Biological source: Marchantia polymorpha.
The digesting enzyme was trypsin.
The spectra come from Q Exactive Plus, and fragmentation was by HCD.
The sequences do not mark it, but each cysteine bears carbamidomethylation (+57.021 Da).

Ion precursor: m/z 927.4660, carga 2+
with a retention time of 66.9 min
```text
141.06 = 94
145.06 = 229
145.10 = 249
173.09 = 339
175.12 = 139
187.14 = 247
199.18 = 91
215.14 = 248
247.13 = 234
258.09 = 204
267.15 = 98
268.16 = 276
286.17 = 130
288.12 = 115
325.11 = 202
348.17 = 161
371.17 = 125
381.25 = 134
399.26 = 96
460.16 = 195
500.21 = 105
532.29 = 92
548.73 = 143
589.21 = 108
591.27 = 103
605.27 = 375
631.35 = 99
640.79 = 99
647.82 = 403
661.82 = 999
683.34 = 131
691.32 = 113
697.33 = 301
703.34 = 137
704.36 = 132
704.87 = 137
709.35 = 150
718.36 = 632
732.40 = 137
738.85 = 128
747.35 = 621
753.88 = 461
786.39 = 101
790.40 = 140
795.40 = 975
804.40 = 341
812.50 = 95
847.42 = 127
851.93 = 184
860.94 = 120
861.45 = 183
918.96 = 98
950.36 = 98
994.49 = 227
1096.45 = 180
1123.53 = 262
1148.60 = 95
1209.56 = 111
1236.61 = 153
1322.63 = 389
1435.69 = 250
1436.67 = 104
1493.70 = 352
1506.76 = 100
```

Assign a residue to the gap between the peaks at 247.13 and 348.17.
The match is threonine (T): gap 101.04, residue mass 101.05.

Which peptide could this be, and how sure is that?
TADGDEGGKHQLIIATID
Chance of being right: 99%

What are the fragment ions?
145.10: a2
173.09: b2
187.14: internal TI-CO
215.14: internal TI
247.13: y2
268.16: internal IAT-H2O
286.17: internal IAT
288.12: b3
348.17: y3
460.16: b5
532.29: y5
548.73: b11++
589.21: b6
605.27: b12++
661.82: b13++
709.35: b14-H2O++
718.36: b14++
753.88: b15++
795.40: b16-H2O++
804.40: b16++
851.93: b17-H2O++
860.94: b17++
861.45: b17++ iso1
918.96: prec-NH3++
1096.45: b11
1209.56: b12
1322.63: b13
1435.69: b14
1506.76: b15

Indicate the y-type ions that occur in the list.
y2, y3 and y5.

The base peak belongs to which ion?
Identity of m/z 661.82: b13++ - the first 13 residues (TADGDEGGKHQLI), charge 2+.